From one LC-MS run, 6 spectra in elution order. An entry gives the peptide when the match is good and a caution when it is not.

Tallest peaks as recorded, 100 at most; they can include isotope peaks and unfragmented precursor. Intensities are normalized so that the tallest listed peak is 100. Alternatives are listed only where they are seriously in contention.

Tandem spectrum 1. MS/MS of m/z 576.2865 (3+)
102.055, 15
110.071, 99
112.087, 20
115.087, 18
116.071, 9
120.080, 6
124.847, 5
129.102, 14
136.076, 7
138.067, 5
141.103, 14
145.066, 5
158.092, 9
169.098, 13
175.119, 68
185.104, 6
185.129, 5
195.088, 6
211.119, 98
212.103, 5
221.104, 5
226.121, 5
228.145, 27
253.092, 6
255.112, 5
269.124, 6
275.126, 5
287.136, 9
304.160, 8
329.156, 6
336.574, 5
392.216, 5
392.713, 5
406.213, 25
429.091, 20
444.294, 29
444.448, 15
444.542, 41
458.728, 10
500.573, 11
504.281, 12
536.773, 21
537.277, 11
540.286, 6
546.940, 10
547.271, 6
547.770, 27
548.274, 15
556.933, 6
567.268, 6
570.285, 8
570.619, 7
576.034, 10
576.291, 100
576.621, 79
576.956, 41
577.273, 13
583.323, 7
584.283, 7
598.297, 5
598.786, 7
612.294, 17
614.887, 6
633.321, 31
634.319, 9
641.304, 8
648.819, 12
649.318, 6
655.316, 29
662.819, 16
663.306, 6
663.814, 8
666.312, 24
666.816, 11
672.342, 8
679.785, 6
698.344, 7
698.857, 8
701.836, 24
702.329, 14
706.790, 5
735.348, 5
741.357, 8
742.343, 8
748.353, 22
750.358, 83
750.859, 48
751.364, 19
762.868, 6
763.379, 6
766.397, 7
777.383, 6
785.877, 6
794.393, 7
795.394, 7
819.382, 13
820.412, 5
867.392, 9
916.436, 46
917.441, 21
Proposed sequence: ARPAGSDRPADETVER
ID confidence: almost certain
Calculated monoisotopic mass: 1725.8394 Da
Protein match: Uncharacterized protein (JK351_05280, A0A8T5CVZ9)
Species: Haloferax volcanii
Precursor neutral mass: 1725.838 Da
Order not fixed by the main ion series: A1-R2, G5-S6
Interpreted peaks: y1 = 175.119 | y2 = 304.160 | y4 = 504.281 | y5 = 633.321 | y6 = 748.353 | y7 = 819.382 | y8 = 916.436 | y8^2+ = 458.728 | y9^2+ = 536.773 | y12^2+ = 666.312 | y13^2+ = 701.836 | y14^2+ = 750.358 | y14^3+ = 500.573 | b2 = 228.145 | b6 = 540.286 | b7 = 655.316 | b8^2+ = 406.213 | b11^2+ = 547.770 | b12^2+ = 612.294 | b13^2+ = 662.819 | y1-NH3 = 158.092 | y2-NH3 = 287.136 | y14-H2O^2+ = 741.357 | b2-NH3 = 211.119 | b8-NH3 = 794.393 | p-H2O^3+ = 570.285 | p^3+ = 576.291 | int(PA-CO) = 141.103 | int(PA) = 169.098 | int(PAGSDR) = 584.283 | imm E = 102.055 | imm R-NH3 = 112.087 | y9^2+ 13C = 537.277 | b11^2+ 13C = 548.274 | p-H2O^3+ 13C = 570.619 | p^3+ 13C = 576.621 | p^3+ 13C2 = 576.956 | y5 13C = 634.319 | y12^2+ 13C = 666.816 | y14^2+ 13C = 750.859 | y14^2+ 13C2 = 751.364 | b8-NH3 13C = 795.394 | y8 13C = 917.441

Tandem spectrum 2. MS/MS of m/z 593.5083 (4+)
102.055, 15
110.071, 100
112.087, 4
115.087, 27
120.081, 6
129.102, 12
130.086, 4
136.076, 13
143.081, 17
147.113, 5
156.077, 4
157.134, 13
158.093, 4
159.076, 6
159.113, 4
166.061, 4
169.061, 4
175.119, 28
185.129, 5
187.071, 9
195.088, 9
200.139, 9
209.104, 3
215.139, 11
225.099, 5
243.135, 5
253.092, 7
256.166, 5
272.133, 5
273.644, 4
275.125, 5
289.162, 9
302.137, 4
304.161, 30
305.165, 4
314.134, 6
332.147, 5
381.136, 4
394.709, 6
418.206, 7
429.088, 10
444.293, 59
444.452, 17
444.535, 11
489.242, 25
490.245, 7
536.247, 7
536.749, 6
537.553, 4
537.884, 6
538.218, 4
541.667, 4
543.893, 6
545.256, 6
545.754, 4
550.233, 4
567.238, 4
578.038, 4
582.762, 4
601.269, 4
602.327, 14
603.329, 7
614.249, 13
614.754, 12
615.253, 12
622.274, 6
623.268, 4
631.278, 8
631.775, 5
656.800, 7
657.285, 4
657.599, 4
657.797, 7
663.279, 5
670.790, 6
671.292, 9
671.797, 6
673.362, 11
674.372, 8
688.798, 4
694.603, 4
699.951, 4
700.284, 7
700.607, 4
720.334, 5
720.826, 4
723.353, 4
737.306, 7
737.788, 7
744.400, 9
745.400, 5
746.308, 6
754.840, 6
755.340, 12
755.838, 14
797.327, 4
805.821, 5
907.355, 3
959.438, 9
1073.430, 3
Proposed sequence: AALEGETAHDDGDEGDRGRDER
ID confidence: highly likely
Calculated monoisotopic mass: 2370.0068 Da
Protein match: GTP-binding protein (JK351_06720, A0A8T5CPA8)
Species: Haloferax volcanii
Precursor neutral mass: 2370.004 Da
Order not fixed by the main ion series: E4-T7, A8-H9, G12-D13, E14-D16, R17-D20
Interpreted peaks: y1 = 175.119 | y2 = 304.161 | y6^2+ = 394.709 | y9^2+ = 545.256 | y11^2+ = 631.278 | y12^2+ = 688.798 | y13^2+ = 746.308 | y15^3+ = 567.238 | b2 = 143.081 | b3 = 256.166 | y1-NH3 = 158.093 | y9-H2O^2+ = 536.247 | y11-H2O^2+ = 622.274 | y13-H2O^2+ = 737.306 | y13-NH3^2+ = 737.788 | a2 = 115.087 | int(ETA) = 302.137 | imm E = 102.055 | imm H = 110.071 | imm R-NH3 = 112.087 | y2 13C = 305.165 | y9-H2O^2+ 13C = 536.749 | y9^2+ 13C = 545.754 | y11^2+ 13C = 631.775

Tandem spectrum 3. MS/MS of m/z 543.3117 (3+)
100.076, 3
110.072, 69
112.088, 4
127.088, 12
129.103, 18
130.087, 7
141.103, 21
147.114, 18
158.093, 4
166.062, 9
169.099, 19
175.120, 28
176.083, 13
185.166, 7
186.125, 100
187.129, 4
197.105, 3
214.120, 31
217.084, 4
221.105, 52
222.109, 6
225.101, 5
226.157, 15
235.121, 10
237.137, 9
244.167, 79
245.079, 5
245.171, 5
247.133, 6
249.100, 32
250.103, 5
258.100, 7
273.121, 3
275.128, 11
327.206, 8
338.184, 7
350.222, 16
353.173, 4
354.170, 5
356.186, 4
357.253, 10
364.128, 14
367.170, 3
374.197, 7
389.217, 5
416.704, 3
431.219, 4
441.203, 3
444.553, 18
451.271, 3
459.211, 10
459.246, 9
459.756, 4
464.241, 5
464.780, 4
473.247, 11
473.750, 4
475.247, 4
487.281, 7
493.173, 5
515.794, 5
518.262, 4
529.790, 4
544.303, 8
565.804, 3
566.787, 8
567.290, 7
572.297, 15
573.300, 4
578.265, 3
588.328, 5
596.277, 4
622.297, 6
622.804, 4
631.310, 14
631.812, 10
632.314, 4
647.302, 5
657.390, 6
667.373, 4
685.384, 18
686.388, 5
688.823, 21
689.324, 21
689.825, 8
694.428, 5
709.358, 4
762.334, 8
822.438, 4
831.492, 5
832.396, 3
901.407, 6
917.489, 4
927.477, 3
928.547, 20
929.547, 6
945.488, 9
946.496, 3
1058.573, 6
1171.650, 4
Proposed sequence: NVIVHHPHSHILPK
ID confidence: almost certain
Calculated monoisotopic mass: 1626.9107 Da
Protein match: Uncharacterized protein (FQA18_07910, A0A558GBP1)
Species: Haloferax volcanii
Precursor neutral mass: 1626.913 Da
Order not fixed by the main ion series: N1-V2, V4-H6, S9-I11
Interpreted peaks: y1 = 147.114 | y2 = 244.167 | y3 = 357.253 | y6 = 694.428 | y7 = 831.492 | y8 = 928.547 | y8^2+ = 464.780 | b2 = 214.120 | b3 = 327.206 | y1-H2O = 129.103 | y1-NH3 = 130.087 | y2-H2O = 226.157 | b8-NH3 = 917.489 | b8-NH3^2+ = 459.246 | a2 = 186.125 | int(SHI) = 338.184 | int(IVH) = 350.222 | int(VHH) = 374.197 | int(SHIL) = 451.271 | int(HPHS) = 459.211 | int(HSHI) = 475.247 | int(IVHH) = 487.281 | int(PHSHI) = 572.297 | int(PHSHIL) = 685.384 | imm H = 110.072 | a2 13C = 187.129 | y2 13C = 245.171 | int(PHSHI) 13C = 573.300 | int(PHSHIL) 13C = 686.388 | y8 13C = 929.547

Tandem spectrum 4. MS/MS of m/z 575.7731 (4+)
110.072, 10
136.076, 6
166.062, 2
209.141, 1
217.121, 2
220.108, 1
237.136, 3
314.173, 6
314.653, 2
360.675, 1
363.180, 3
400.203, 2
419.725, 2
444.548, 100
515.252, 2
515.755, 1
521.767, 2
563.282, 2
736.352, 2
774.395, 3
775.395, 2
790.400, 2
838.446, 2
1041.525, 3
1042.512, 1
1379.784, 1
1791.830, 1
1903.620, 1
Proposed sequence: VHYVNAGYMSHPMHIHNHR
ID confidence: about even
Precursor neutral mass: 2299.063 Da
Interpreted peaks: y4 = 563.282 | y8 = 1041.525 | b2 = 237.136 | b3 = 400.203 | a2 = 209.141 | imm H = 110.072 | imm Y = 136.076

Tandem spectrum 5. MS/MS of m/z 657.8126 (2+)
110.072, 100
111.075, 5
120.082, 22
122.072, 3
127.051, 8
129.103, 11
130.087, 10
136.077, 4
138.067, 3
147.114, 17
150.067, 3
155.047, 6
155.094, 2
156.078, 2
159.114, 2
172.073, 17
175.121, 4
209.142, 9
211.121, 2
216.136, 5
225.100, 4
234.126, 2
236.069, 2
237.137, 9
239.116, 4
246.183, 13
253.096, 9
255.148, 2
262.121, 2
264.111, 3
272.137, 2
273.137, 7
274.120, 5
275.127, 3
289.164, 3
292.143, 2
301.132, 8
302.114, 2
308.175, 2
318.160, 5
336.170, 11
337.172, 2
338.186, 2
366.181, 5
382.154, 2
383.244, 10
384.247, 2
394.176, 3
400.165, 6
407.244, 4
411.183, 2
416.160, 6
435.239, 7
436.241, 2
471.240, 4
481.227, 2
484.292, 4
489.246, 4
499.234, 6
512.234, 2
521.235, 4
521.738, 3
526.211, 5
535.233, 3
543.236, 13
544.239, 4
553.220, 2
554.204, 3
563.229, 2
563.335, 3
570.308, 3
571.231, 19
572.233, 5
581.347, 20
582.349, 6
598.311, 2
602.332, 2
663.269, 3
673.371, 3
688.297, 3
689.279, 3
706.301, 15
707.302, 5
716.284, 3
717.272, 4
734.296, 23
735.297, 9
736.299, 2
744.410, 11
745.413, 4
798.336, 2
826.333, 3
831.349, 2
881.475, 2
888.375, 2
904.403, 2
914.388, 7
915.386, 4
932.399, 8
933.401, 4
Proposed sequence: GNFDHYPTHVK
ID confidence: almost certain
Calculated monoisotopic mass: 1313.6153 Da
Precursor neutral mass: 1313.611 Da
Order not fixed by the main ion series: G1-N2, F3-D4
Interpreted peaks: y1 = 147.114 | y2 = 246.183 | y3 = 383.244 | y4 = 484.292 | y5 = 581.347 | y6 = 744.410 | y7 = 881.475 | b2 = 172.073 | b5 = 571.231 | b6 = 734.296 | b7 = 831.349 | b8 = 932.399 | b9^2+ = 535.233 | y1-H2O = 129.103 | y1-NH3 = 130.087 | y5-H2O = 563.335 | b2-NH3 = 155.047 | b3-H2O = 301.132 | b3-NH3 = 302.114 | b4-H2O = 416.160 | b5-H2O = 553.220 | b5-NH3 = 554.204 | b6-H2O = 716.284 | b6-NH3 = 717.272 | b8-H2O = 914.388 | a5 = 543.236 | a6 = 706.301 | a8 = 904.403 | int(HV-CO) = 209.142 | int(TH-CO) = 211.121 | int(DH-CO) = 225.100 | int(NF-CO) = 234.126 | int(HV) = 237.137 | int(TH) = 239.116 | int(DH) = 253.096 | int(NF) = 262.121 | int(PTH-H2O) = 318.160 | int(PTH) = 336.170 | int(THV) = 338.186 | int(FDH) = 400.165 | int(PTHV) = 435.239 | int(HYPT) = 499.234 | int(FDHY) = 563.229 | imm H = 110.072 | imm F = 120.082 | imm Y = 136.077 | imm H 13C = 111.075 | int(PTH) 13C = 337.172 | y3 13C = 384.247 | int(PTHV) 13C = 436.241 | a5 13C = 544.239 | b5 13C = 572.233 | y5 13C = 582.349 | a6 13C = 707.302 | b6 13C = 735.297 | b6 13C2 = 736.299 | y6 13C = 745.413 | b8-H2O 13C = 915.386 | b8 13C = 933.401

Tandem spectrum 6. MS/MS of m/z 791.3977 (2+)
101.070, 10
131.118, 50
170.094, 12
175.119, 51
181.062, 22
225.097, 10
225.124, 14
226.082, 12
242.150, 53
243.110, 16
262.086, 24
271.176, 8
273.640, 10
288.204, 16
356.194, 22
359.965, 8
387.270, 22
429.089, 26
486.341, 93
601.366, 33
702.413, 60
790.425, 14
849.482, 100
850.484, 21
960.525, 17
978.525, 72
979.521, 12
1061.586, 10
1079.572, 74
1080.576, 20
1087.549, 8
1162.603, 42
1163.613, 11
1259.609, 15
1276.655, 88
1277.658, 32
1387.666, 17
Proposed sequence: IQNM[Oxidation]TEFTDVVLR
ID confidence: almost certain
Calculated monoisotopic mass: 1580.7868 Da
Protein match: Thiamine thiazole synthase (thi4, D4GSS5)
Species: Haloferax volcanii
Precursor neutral mass: 1580.781 Da
Order not fixed by the main ion series: I1-Q2
Interpreted peaks: y1 = 175.119 | y2 = 288.204 | y3 = 387.270 | y4 = 486.341 | y5 = 601.366 | y6 = 702.413 | y7 = 849.482 | y8 = 978.525 | y9 = 1079.572 | b2 = 242.150 | b3 = 356.194 | y2-NH3 = 271.176 | y10-CH4SO = 1162.603 | y11-CH4SO = 1276.655 | b2-NH3 = 225.124 | int(QN) = 243.110 | int(NM[Oxidation]) = 262.086 | imm Q = 101.070 | y7 13C = 850.484 | y8 13C = 979.521 | y9 13C = 1080.576 | y10-CH4SO 13C = 1163.613 | y11-CH4SO 13C = 1277.658

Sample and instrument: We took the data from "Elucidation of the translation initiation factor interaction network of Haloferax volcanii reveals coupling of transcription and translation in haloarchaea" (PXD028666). The sample was prepared from Haloferax volcanii. The study maps the protein-protein interaction network of archaeal translation initiation factors and RNA polymerase subunits in Haloferax volcanii. N-terminally His6-tagged baits were overproduced in deletion or wild-type strains, affinity isolated under high salt, and co-isolated proteins identified by LC-MS/MS, with DHFR-overproducing and empty-vector strains as negative controls, in three biological replicates. Nickel-chelating Sepharose affinity eluates dialyzed, trypsin digested, C18 desalted; nanoLC on 50 cm C18 column, Orbitrap Velos Pro, data-dependent CID or HCD MS/MS; Proteome Discoverer SEQUEST search. Proteolysis was carried out with trypsin. Instrument: LTQ Orbitrap Velos (fragmentation by HCD).